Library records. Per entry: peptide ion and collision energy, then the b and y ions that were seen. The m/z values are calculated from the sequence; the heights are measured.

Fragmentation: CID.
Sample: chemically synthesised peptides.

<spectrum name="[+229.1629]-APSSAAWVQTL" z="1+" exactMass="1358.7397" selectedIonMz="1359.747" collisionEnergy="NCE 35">
<mass>485.292 572.324 643.361 714.398 900.478 999.546 1059.547 1127.605 1228.652</mass>
<abundance>0.04 0.11 0.24 0.46 0.83 1.00 0.39 0.70 0.49</abundance>
<ann>"b3" "b4" "b5" "b6" "b7" "b8" "y10" "b9" "b10"</ann>
</spectrum>

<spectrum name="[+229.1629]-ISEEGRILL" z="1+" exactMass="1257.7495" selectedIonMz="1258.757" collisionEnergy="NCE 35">
<mass>430.286 514.371 559.329 571.393 688.371 700.435 745.393 829.478 901.494 916.510 1014.578 1127.662</mass>
<abundance>0.08 0.03 0.29 0.87 0.38 0.69 0.15 0.12 1.00 0.19 0.33 0.79</abundance>
<ann>"b2" "y4" "b3" "y5" "b4" "y6" "b5" "y7" "b6" "y8" "b7" "b8"</ann>
</spectrum>

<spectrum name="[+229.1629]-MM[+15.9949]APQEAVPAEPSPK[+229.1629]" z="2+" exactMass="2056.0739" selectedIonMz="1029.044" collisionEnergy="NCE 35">
<mass>376.276 473.328 508.246 560.361 579.283 657.413 786.456 804.395 857.493 933.437 954.546 1004.474 1053.614 1103.543 1124.651 1271.633 1400.675 1478.805 1584.760</mass>
<abundance>0.04 0.31 0.04 0.02 0.08 0.69 0.06 0.02 0.08 0.10 1.00 0.16 0.12 0.73 0.14 0.08 0.33 0.12 0.08</abundance>
<ann>"y1" "y2" "b2" "y3" "b3" "y4" "y5" "b5" "y6" "b6" "y7" "b7" "y8" "b8" "y9" "b10" "b11" "y12" "b13"</ann>
</spectrum>

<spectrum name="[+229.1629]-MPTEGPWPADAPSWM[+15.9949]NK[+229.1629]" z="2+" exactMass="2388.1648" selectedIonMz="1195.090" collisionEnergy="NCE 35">
<mass>361.211 376.276 490.319 559.311 637.354 681.340 688.354 745.375 823.433 842.428 851.416 910.465 1007.518 1014.988 1028.507 1078.555 1125.560 1196.597 1264.619 1311.624 1361.672 1382.661 1547.751 1566.746 1644.804 1701.826 1752.825 1830.868 1899.861</mass>
<abundance>0.06 0.02 0.04 0.04 0.02 0.02 0.28 0.10 0.03 0.03 0.02 0.02 0.22 0.75 0.30 0.65 0.02 0.02 0.02 1.00 0.28 0.18 0.01 0.02 0.04 0.12 0.02 0.01 0.01</abundance>
<ann>"b1" "y1" "y2" "b3" "y3" "y10^2" "b4" "b5" "y4" "b6" "y13^2" "y5" "y6" "y16^2" "b7" "y7" "b8" "b9" "y9" "b10" "y10" "b11" "y11" "b13" "y12" "y13" "b14" "y14" "b15"</ann>
</spectrum>

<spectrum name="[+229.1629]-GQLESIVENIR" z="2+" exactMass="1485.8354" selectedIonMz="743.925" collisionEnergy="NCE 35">
<mass>287.192 288.203 315.682 402.246 415.250 528.334 531.289 630.357 657.377 830.473 857.493 956.561 959.516 1072.600 1085.604 1199.647 1200.658 1312.731</mass>
<abundance>0.15 0.09 0.33 0.55 0.45 0.36 0.15 0.30 1.00 0.94 0.76 0.85 0.42 0.42 0.73 0.42 0.30 0.27</abundance>
<ann>"b1" "y2" "y5^2" "y3" "b2" "b3" "y4" "y5" "b4" "y7" "b6" "b7" "y8" "y9" "b8" "b9" "y10" "b10"</ann>
</spectrum>

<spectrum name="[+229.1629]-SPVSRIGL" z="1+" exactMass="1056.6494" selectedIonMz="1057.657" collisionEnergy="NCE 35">
<mass>317.202 414.255 458.309 513.323 545.341 600.355 644.409 741.462 756.457 869.541 926.562</mass>
<abundance>0.10 0.02 0.06 0.31 0.10 0.18 0.03 0.61 1.00 0.24 0.50</abundance>
<ann>"b1" "b2" "y4" "b3" "y5" "b4" "y6" "y7" "b5" "b6" "b7"</ann>
</spectrum>

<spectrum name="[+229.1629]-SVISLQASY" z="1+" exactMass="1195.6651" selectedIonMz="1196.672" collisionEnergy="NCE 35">
<mass>416.271 529.355 616.387 729.471 781.409 857.529 928.567 1015.599</mass>
<abundance>0.16 0.33 0.34 0.39 0.01 1.00 0.99 0.76</abundance>
<ann>"b2" "b3" "b4" "b5" "y7" "b6" "b7" "b8"</ann>
</spectrum>

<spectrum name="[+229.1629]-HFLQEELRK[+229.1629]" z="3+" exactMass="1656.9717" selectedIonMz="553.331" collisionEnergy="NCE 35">
<mass>188.642 323.234 367.229 376.276 378.224 387.755 442.745 507.266 514.298 516.306 532.377 572.848 627.382 641.859 646.382 755.440 884.483 1013.525 1144.689</mass>
<abundance>0.01 0.49 0.09 0.25 0.09 0.24 0.06 1.00 0.08 0.04 0.03 0.08 0.11 0.13 0.32 0.06 0.08 0.14 0.01</abundance>
<ann>"y1^2" "y3^2" "b1" "y1" "b4^2" "y4^2" "b5^2" "b6^2" "b2" "y6^2" "y2" "y7^2" "b3" "b8^2" "y8^2" "b4" "b5" "b6" "y7"</ann>
</spectrum>

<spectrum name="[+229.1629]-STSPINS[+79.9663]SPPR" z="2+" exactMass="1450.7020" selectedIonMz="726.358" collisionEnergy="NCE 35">
<mass>272.172 312.131 317.202 369.224 418.250 425.695 456.257 474.221 505.282 568.261 602.335 623.255 715.419 737.298 829.462 850.382 947.435 996.460 1034.467 1083.492 1135.514 1180.545 1277.598</mass>
<abundance>0.11 0.02 0.11 0.79 0.16 0.05 1.00 0.10 0.43 0.18 0.12 0.49 0.19 0.05 0.17 0.17 0.36 0.03 0.11 0.05 0.08 0.07 0.16</abundance>
<ann>"y2" "y5^2" "b1" "y3" "b2" "y7^2" "y4" "y8^2" "b3" "y10^2" "b4" "y5" "b5" "y6" "b6" "y7" "y8" "b7" "y9" "b8" "y10" "b9" "b10"</ann>
</spectrum>

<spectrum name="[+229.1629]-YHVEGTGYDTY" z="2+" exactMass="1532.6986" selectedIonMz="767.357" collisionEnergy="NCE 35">
<mass>283.129 393.234 398.156 408.216 458.740 487.251 530.292 561.219 568.782 618.241 626.296 629.361 676.820 719.288 776.310 815.425 905.352 916.473 973.494 1004.421 1136.557 1141.480 1251.584</mass>
<abundance>0.04 0.03 0.01 0.02 0.05 0.18 0.13 0.01 0.17 0.03 1.00 0.25 0.81 0.03 0.03 0.10 0.09 0.18 0.12 0.04 0.17 0.02 0.09</abundance>
<ann>"y2" "b1" "y3" "b5^2" "b6^2" "b7^2" "b2" "y4" "b8^2" "y5" "b9^2" "b3" "b10^2" "y6" "y7" "b5" "y8" "b6" "b7" "y9" "b8" "y10" "b9"</ann>
</spectrum>

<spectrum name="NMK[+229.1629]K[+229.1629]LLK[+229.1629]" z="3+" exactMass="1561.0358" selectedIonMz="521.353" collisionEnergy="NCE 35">
<mass>376.276 480.807 489.360 537.349 593.891 602.444 603.349 724.504</mass>
<abundance>0.69 0.23 1.00 0.06 0.11 1.00 0.29 0.09</abundance>
<ann>"y1" "b4^2" "y2" "b5^2" "b6^2" "y3" "b3" "y6^2"</ann>
</spectrum>